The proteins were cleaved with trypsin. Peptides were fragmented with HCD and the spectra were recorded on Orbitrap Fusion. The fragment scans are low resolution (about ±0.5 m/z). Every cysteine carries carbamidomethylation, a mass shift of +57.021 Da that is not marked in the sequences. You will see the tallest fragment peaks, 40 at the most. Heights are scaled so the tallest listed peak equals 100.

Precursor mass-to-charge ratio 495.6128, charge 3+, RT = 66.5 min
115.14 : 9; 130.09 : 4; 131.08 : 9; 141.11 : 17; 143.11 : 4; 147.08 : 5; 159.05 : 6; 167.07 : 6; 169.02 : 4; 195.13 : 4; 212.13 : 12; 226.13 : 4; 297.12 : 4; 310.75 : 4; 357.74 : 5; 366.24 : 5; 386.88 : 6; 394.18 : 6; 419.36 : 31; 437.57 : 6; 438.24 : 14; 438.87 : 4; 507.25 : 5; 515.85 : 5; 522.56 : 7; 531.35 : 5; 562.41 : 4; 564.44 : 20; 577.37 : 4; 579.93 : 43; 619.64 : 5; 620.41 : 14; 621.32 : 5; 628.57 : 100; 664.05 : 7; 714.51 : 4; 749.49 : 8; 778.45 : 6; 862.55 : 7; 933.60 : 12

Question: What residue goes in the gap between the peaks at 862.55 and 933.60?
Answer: The gap amounts to 71.05; the matching residue is alanine (A) at residue mass 71.04.

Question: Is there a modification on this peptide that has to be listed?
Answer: Modifications to report: none.

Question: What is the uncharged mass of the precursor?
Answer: The neutral mass is 1483.817 Da, from (m/z − 1.00728) × 3.

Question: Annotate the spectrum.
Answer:
y1 +K 147.08
y5 620.41
y5++ 310.75
y6 +E 749.49
y7 +L 862.55
y8 +A 933.60
y9++ +Q 531.35
y10++ +P 579.93
y11++ +P 628.57
y11+++ 419.36
y12++ +A 664.05
b2 +AS 159.05
y1-NH3 130.09
b2-H2O 141.11
b3-H2O 212.13
a2 131.08
y5 13C 621.32

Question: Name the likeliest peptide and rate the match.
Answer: {"ASAPPQALEGFLRK": 0.99}